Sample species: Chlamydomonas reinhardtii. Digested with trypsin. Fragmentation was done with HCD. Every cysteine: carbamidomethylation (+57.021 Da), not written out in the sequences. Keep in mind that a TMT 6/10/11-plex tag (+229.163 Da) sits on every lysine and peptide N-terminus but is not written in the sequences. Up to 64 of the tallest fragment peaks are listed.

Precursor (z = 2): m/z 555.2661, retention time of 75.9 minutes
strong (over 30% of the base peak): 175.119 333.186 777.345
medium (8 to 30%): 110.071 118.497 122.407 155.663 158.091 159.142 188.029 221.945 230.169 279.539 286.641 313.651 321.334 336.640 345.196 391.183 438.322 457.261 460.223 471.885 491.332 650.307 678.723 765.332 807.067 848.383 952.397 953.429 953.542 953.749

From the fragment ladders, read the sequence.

A neutral mass of 1108.518 Da follows from the precursor at m/z 555.2661 with charge 2+.

y ladder (C-terminus first), start = water + proton (19.018):
y1 175.119: +156.101 = R
y3 333.186: +158.067 = a gap consistent with A + S, or G + T
y ion 650.307: +317.121 = a gap consistent with M + W
y ion 765.332: +115.025 = D
Step from the final y ion to the whole peptide (MH+): 344.19 = D with the terminal +229.16

b ladder, starting at 1.007 for a proton, read from the N-terminus:
b1 345.196: +344.189 = D with the terminal +229.16
b2 460.223: +115.027 = D
b ion 777.345: +317.122 = a gap consistent with M + W
b ion 848.383: +71.038 = A
Gap between the last b ion and the whole peptide (MH+, less water): 243.13 = a gap consistent with R + S

From b 848.383, y 175.119 and the neutral mass: 87.03 = S

Partial sequence: DD{317.122}ASR.

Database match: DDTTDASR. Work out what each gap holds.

317.122: TTD, 317.122 by calculation
Its calculated mass is 1108.520 Da, and the precursor gives 1108.518.

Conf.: highly likely
Peaks accounted for:
y1-NH3: 158.091
y1: 175.119
intact tag: 230.169
y3: 333.186
b1: 345.196
b2: 460.223
y6: 650.307
y7: 765.332
b5: 777.345
b6: 848.383